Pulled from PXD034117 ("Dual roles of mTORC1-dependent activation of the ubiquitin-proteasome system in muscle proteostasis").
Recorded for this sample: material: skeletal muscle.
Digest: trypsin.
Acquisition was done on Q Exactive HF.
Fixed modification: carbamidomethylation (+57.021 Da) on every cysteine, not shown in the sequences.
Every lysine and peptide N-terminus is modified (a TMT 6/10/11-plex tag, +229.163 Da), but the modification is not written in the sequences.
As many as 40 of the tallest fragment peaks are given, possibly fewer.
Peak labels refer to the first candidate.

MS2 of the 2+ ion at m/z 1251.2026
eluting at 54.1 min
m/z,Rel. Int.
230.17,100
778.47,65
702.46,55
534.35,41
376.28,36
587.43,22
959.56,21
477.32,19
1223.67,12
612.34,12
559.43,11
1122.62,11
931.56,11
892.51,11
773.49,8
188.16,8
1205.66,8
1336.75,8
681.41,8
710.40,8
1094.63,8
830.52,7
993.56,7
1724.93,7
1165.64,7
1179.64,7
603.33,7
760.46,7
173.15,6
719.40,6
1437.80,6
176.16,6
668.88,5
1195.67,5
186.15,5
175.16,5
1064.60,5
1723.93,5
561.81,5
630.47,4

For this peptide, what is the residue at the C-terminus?
Lysine, i.e. K.

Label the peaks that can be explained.
y1 = 376.28, y2 = 477.32, y3 = 534.35, y4 = 681.41, y5 = 778.47, y6 = 892.51, y7 = 993.56, y8 = 1064.60, y9 = 1165.64, b1 = 587.43, b2 = 702.46, b3 = 773.49, b4 = 830.52, b5 = 959.56, b6 = 1122.62, b7 = 1223.67, b8 = 1336.75, b8²⁺ = 668.88, b9 = 1437.80, b9²⁺ = 719.40, b12 = 1723.93, y5-H2O = 760.46, b7-H2O = 1205.66, b9-H2O²⁺ = 710.40, a1 = 559.43, a5 = 931.56, a6 = 1094.63, a7 = 1195.67, intact tag = 230.17, b12 M+1 = 1724.93

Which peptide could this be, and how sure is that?
KDAGEYTITATNPFGTK (very strong, 99%)

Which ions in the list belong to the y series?
y1, y2, y3, y4, y5, y6, y7, y8 and y9.